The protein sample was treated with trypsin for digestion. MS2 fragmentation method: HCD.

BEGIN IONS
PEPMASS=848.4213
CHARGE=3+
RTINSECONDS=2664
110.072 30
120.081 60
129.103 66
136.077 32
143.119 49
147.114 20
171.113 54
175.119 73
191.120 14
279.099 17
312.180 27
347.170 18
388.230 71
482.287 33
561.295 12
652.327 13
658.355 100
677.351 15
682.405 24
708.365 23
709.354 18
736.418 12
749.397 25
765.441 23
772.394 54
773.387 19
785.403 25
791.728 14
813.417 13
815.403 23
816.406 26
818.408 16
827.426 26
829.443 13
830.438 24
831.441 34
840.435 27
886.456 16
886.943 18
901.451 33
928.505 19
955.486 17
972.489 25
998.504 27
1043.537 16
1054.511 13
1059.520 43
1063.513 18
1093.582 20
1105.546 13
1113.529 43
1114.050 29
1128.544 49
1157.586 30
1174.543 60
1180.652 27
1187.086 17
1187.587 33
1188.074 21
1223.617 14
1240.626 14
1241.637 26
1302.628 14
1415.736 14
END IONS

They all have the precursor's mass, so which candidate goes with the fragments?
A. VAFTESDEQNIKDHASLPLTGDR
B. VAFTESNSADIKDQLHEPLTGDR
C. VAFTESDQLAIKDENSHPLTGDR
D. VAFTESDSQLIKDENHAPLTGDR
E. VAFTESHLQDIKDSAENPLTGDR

E
b and y ions matched: 8 for A, 8 for B, 8 for C, 8 for D and 19 for E.

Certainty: 99%
Assignments: 110.072 (H immonium), 120.081 (F immonium), 143.119 (a2), 171.113 (b2), 175.119 (y1), 347.170 (y3), 561.295 (y5), 658.355 (y6), 708.365 (y13(2+)), 772.394 (y7), 815.403 (y22(3+)), 886.456 (y16(2+)), 901.451 (y8), 972.489 (y9), 998.504 (y18(2+)), 1054.511 (y19-NH3(2+)), 1059.520 (y10), 1113.529 (y20(2+)), 1128.544 (b10), 1174.543 (y11), 1187.086 (y21(2+)), 1187.587 (y21(2+) 13C), 1223.617 (b11-H2O), 1241.637 (b11), 1302.628 (y12), 1415.736 (y13)